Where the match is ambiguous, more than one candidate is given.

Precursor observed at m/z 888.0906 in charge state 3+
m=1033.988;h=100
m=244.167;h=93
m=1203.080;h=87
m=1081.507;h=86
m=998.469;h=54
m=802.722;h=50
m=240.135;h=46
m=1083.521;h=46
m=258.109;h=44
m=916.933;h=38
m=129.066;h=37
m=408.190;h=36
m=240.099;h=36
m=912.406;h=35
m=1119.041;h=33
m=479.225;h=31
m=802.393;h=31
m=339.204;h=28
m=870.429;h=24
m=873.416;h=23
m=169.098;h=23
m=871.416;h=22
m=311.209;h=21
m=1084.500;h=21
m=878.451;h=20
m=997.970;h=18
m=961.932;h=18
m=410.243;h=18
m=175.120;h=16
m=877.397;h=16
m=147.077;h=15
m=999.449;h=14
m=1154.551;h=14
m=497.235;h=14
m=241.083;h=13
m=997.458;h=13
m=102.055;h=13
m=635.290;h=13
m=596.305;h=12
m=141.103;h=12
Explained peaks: 102.055 is a1; 129.066 is internal AG; 141.103 is internal PA-CO; 169.098 is internal PA; 240.099 is b2-H2O; 240.135 is internal PAA; 241.083 is b2-NH3; 244.167 is y2; 258.109 is b2; 339.204 is internal PAAV; 408.190 is b4-H2O; 410.243 is internal PAAVA; 479.225 is b5-H2O; 497.235 is b5; 596.305 is b6; 635.290 is internal PHRED; 802.393 is y24³⁺; 802.722 is y24³⁺ isotope; 873.416 is y17²⁺; 878.451 is y7; 916.933 is y18²⁺; 998.469 is y19²⁺; 1033.988 is y20²⁺; 1083.521 is y21²⁺; 1119.041 is y22²⁺; 1154.551 is y23²⁺; 1203.080 is y24²⁺
What it could be:
1. EQPAAVAYSGGEAEAGPAQPHREDPK, fairly high, 90%
Modifications: none; Calculated mass: 2661.2419 Da; Error: +3.0 ppm; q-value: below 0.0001; Organism: Nitratidesulfovibrio vulgaris; Measured neutral mass: 2661.250 Da; Residues the ladder does not order: E1-Q2, G10-Q19, P20-D24, P25-K26

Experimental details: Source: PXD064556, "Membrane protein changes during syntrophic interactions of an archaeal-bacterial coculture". Species listed for the study: Nitratidesulfovibrio vulgaris str. Hildenborough and Methanococcus maripaludis S2. Sample details: material: whole cells; medium: CCMA medium, anaerobic, 37 °C; time: stationary phase. The peptides result from digestion with trypsin. Precursors were fragmented using HCD; instrument: Orbitrap Exploris 480.